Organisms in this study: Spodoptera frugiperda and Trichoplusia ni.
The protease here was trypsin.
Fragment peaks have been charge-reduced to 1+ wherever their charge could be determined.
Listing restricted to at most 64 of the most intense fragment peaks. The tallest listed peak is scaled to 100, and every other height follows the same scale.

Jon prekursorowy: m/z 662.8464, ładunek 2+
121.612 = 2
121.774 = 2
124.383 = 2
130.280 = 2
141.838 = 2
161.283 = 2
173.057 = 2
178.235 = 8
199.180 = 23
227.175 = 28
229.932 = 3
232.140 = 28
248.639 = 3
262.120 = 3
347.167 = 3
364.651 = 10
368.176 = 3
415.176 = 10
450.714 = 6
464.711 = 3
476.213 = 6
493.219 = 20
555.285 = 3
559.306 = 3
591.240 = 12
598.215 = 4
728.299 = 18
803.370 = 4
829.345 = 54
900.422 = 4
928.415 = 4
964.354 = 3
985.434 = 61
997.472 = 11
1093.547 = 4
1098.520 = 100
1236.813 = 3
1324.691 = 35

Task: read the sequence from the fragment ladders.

The precursor m/z of 662.8464 at charge 2+ translates to a neutral mass of 1323.678 Da.

y series, reading in from the C-terminus, initial value water plus a proton (19.018):
y2 232.140: +213.122 = possibly G + R, or N + V
y3 347.167: +115.027 = D
y4 476.213: +129.046 = E
y5 591.240: +115.027 = D
y6 728.299: +137.059 = H
y7 829.345: +101.046 = T
y8 928.415: +99.070 = V
y9 985.434: +57.019 = G
y10 1098.520: +113.086 = L/I
From the last y ion up to MH+: 226.17 = tentatively L/I + L/I

b ions: N-terminus first, starting mass one proton (1.007):
b2 227.175: +226.168 = tentatively L/I + L/I
b? 1093.547: +866.372 = an open gap
Step from the final b ion to the whole peptide (MH+ - H2O): 213.13 = possibly G + R, or N + V

The steps fix [gap 226.168]LGVTHDED[gap 213.122], where a mass stands for residues that they leave open. L is written for L/I.

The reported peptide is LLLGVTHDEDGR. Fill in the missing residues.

The gap of 226.168 is LL, calculated 226.168.
The gap of 213.122 is GR, calculated 213.123.
Whole peptide: calculated 1323.678 Da, measured 1323.678.

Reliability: secure
What each peak is: y2 232.14; y3 347.17; y4 476.21; y5 591.24; y6 728.30; y6^2 364.65; y7 829.35; y7^2 415.18; y8 928.42; y8^2 464.71; y9 985.43; y9^2 493.22; y10 1098.52; b2 227.18; b10 1093.55; a2 199.18; p 1324.69; internal DG 173.06